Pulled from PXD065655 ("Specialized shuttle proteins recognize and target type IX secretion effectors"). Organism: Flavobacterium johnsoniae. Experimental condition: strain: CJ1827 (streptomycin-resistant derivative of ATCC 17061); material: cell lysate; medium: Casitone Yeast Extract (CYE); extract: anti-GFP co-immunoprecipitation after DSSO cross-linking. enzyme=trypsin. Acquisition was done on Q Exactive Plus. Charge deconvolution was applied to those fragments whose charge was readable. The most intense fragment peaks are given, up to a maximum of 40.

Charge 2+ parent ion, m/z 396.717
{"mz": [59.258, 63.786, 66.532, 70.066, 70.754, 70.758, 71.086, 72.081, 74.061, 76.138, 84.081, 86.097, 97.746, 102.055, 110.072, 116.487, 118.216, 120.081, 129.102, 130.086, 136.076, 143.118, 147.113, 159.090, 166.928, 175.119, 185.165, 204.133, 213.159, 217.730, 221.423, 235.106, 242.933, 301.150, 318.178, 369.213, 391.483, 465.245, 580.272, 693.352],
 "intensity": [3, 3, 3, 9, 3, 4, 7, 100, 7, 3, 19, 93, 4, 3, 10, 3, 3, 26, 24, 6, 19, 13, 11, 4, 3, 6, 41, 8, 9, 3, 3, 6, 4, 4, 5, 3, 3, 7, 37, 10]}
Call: VLDFNGK (very high, 99%)
Matched intensity: 75%
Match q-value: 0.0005
Protein match: Large ribosomal subunit protein uL4 (rplD, A5FMY0)
Location: 5-11
Neutral mass: 791.419 Da
Matched peaks:
m/z 72.081: immonium V
m/z 84.081: immonium K-NH3
m/z 86.097: immonium L/I
m/z 120.081: immonium F
m/z 129.102: y1-H2O+
m/z 130.086: y1-NH3+
m/z 147.113: y1+
m/z 185.165: a2+
m/z 204.133: y2+
m/z 213.159: b2+
m/z 301.150: y3-NH3+
m/z 318.178: y3+
m/z 465.245: y4+
m/z 580.272: y5+
m/z 693.352: y6+